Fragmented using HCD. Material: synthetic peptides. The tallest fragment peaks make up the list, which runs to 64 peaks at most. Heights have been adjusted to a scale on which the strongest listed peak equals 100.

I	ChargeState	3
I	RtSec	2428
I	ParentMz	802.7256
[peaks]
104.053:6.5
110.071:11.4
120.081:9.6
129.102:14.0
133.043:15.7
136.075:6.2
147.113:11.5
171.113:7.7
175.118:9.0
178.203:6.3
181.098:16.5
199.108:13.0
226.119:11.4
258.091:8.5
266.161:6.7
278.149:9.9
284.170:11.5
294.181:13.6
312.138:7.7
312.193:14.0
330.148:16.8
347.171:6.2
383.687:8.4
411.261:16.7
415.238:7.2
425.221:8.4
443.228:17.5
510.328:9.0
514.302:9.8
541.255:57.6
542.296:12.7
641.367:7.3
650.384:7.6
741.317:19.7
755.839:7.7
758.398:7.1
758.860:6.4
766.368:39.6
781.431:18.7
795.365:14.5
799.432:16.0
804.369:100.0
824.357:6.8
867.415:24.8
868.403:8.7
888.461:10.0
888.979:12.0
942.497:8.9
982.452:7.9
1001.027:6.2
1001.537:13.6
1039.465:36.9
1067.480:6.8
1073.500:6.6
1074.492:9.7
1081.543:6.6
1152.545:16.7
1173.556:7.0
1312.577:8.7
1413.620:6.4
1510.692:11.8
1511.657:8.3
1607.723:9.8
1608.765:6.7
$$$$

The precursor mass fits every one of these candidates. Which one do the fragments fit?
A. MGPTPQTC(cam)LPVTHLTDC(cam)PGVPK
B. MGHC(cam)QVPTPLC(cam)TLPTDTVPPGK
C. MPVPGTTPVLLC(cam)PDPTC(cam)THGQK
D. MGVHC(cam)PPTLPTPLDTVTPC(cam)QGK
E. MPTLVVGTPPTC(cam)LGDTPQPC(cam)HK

Answer: E
b and y ions that find a matching peak: 1 for A, 1 for B, 3 for C, 2 for D and 20 for E.

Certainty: firm
Interpreted peaks: immonium M 104.053 | immonium H 110.071 | y1-H2O 129.102 | immonium C(cam) 133.043 | y1 147.113 | int(LG) 171.113 | int(PT-H2O) 181.098 | int(PT) 199.108 | int(PQ) 226.119 | int(PC(cam)) 258.091 | y2-H2O 266.161 | y2 284.170 | int(PTL-H2O) 294.181 | b3-H2O 312.138 | int(PTL) 312.193 | b3 330.148 | y6^2 383.687 | int(PTLV) 411.261 | a4 415.238 | b4-H2O 425.221 | b4 443.228 | int(PTLVV) 510.328 | a5 514.302 | y4 541.255 | b5 542.296 | b6 641.367 | y13^2 755.839 | y6 766.368 | b8-H2O 781.431 | y14-H2O^2 795.365 | b8 799.432 | y14^2 804.369 | y7 867.415 | y8 982.452 | y9 1039.465 | y10 1152.545 | y11 1312.577 | y12 1413.620 | y13 1510.692 | y14 1607.723